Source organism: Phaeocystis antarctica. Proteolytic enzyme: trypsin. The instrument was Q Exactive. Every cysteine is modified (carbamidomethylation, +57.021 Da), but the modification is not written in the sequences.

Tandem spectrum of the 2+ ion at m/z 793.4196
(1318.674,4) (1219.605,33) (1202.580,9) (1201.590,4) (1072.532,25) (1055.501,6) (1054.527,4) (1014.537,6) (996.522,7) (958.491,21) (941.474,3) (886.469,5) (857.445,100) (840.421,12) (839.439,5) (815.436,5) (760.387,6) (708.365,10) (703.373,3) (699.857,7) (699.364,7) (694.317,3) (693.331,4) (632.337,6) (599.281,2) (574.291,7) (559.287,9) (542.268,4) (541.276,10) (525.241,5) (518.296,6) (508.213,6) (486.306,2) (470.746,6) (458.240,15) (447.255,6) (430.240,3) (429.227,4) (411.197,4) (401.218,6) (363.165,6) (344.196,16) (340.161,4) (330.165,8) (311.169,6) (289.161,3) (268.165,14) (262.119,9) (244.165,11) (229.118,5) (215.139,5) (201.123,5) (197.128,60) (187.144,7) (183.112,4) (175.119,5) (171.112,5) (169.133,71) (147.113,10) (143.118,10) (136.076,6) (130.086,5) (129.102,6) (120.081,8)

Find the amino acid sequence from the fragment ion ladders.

A precursor at m/z 793.4196 with charge 2+ means a neutral mass of 1584.825 Da.

Here is the y series, read from the C-terminus and starting from water plus a proton (19.018):
y1 147.113: +128.095 = K
y ion 447.255: +300.142 = maybe H + Y, or N + W; order not shown
y ion 518.296: +71.041 = A
y ion 632.337: +114.041 = N
y ion 703.373: +71.036 = A
y ion 760.387: +57.014 = G
y ion 857.445: +97.058 = P
y ion 958.491: +101.046 = T
y ion 1072.532: +114.041 = N
y ion 1219.605: +147.073 = F
y ion 1318.674: +99.069 = V
From: last y ion; to: whole peptide (MH+); difference: 267.16 = residues left unassigned

From the N-terminus, the b series, with one proton (1.007) as its origin:
b2 171.112: +170.105 = maybe A + V, or G + L/I; order not shown
b3 268.165: +97.053 = P

These steps get as far as [170.105]PVFNTPGANA[300.142]K, leaving the gaps open.

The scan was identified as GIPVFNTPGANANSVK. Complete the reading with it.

GI accounts for the 170.105 gap (calc. 170.106).
NSV accounts for the 300.142 gap (calc. 300.143).
Peptide mass: 1584.826 Da (calculated).

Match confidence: 0.99
Peaks accounted for: imm(F) (120.081), y1-H2O (129.102), y1-NH3 (130.086), a2 (143.118), y1 (147.113), internal PV-CO (169.133), b2 (171.112), internal PV (197.128), internal FN (262.119), b3 (268.165), internal PGAN (340.161), internal PVF (344.196), internal FNT (363.165), internal PGANA (411.197), y9++ (429.227), y4 (447.255), internal PVFN (458.240), y10-H2O++ (470.746), y5 (518.296), internal PGANAN (525.241), internal PVFNT (559.287), y6 (632.337), y14-H2O++ (699.364), y14-NH3++ (699.857), y7 (703.373), y14++ (708.365), y8 (760.387), y9-H2O (839.439), y9-NH3 (840.421), y9 (857.445), y10-NH3 (941.474), y10 (958.491), y11-H2O (1054.527), y11-NH3 (1055.501), y11 (1072.532), y12-H2O (1201.590), y12-NH3 (1202.580), y12 (1219.605), y13 (1318.674)